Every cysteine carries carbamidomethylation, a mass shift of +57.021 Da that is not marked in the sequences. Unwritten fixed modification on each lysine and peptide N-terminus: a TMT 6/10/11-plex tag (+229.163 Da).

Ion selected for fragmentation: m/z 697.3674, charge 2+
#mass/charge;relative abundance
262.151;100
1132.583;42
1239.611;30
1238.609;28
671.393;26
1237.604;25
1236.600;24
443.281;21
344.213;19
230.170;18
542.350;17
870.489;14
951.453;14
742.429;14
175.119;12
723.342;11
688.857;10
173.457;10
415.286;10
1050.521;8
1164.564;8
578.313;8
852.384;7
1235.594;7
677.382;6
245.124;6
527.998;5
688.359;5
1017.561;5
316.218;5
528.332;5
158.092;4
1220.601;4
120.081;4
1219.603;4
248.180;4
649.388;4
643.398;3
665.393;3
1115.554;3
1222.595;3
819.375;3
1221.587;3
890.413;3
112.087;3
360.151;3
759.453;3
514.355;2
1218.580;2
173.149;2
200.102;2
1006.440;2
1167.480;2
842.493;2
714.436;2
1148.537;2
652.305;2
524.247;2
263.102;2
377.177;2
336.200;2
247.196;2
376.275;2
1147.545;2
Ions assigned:
| m/z | ion |
|---|---|
| 112.087 | Imm-R-NH3 |
| 120.081 | Imm-F |
| 158.092 | y1-NH3 |
| 175.119 | y1 |
| 200.102 | internal AQ |
| 230.170 | intact tag |
| 245.124 | y2-NH3 |
| 262.151 | y2 |
| 263.102 | internal FD |
| 316.218 | a1 |
| 344.213 | b1 |
| 360.151 | y3-NH3 |
| 377.177 | y3 |
| 415.286 | a2 |
| 443.281 | b2 |
| 514.355 | a3 |
| 524.247 | y4 |
| 542.350 | b3 |
| 643.398 | a4 |
| 652.305 | y5 |
| 671.393 | b4 |
| 688.359 | precursor-H2O 2+ |
| 688.857 | precursor-NH3 2+ |
| 714.436 | a5 |
| 723.342 | y6 |
| 742.429 | b5 |
| 842.493 | a6 |
| 852.384 | y7 |
| 870.489 | b6 |
| 951.453 | y8 |
| 1017.561 | b7 |
| 1050.521 | y9 |
| 1115.554 | b8-NH3 |
| 1132.583 | b8 |
Call: NVVEAQFDSR
P(correct): 99%
Close rivals: none
Mods: only the fixed ones
Chemical formula: C57[13C]4H97N16[15N]O20
Monoisotopic mass: 1392.7200 Da
Mass error: +0.2 ppm
Bonds covered: 9 of 9
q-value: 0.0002
From protein: Carboxypeptidase B (CPB1, P15086)
Neutral mass: 1392.720 Da
Residues the ladder does not order: none

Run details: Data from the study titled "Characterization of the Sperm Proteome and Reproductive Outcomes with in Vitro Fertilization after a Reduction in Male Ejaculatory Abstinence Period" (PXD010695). Sample source (organism): Homo sapiens. For digestion, trypsin was used. MS instrument: Orbitrap Fusion | fragmentation: HCD.